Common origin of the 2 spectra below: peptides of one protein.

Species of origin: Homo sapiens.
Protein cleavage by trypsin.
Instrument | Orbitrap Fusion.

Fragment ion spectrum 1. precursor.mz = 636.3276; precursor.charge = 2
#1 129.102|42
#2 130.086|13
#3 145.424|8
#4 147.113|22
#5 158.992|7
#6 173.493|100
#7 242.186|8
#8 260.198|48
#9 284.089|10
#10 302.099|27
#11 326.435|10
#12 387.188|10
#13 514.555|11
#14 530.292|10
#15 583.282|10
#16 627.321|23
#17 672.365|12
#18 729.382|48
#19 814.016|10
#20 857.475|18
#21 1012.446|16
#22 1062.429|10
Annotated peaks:
mz,ion
147.113,y1 +K
260.198,y2 +I
672.365,y6
729.382,y7 +G
857.475,y8 +K
302.099,b3 +EGD
1012.446,b10
129.102,y1-H2O
130.086,y1-NH3
242.186,y2-H2O
284.089,b3-H2O
583.282,b6-NH3
627.321,parent-H2O 2+
Candidates, best first:
#1 EGDLKGPEADIK, probability 99%

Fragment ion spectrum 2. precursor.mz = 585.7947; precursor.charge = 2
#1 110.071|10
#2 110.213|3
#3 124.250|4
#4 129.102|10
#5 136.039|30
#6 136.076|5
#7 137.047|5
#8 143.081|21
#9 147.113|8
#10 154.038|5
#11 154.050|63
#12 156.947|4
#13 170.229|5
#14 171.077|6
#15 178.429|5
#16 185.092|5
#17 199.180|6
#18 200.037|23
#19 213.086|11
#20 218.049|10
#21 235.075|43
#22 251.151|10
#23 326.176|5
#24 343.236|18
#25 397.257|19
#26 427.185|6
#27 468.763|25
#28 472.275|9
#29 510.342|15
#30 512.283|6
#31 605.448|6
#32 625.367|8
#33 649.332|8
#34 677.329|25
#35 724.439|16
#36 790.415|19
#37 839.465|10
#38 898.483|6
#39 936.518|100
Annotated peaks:
mz,ion
147.113,y1 +K
397.257,y3 +HL
510.342,y4 +L
625.367,y5 +D
724.439,y6 +V
839.465,y7 +D
936.518,y8 +P
468.763,y8 2+
235.075,b2 +SM[+15.9949]
129.102,y1-H2O
171.077,b2-CH4SO
185.092,internal PD-CO
213.086,internal PD
251.151,internal LH
427.185,internal PDVD
677.329,internal PDVDLH
110.071,imm(H)
Candidates, best first:
#1 SM[+15.9949]PDVDLHLK, probability 99%

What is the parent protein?
Neuroblast differentiation-associated protein AHNAK (AHNAK, Q09666).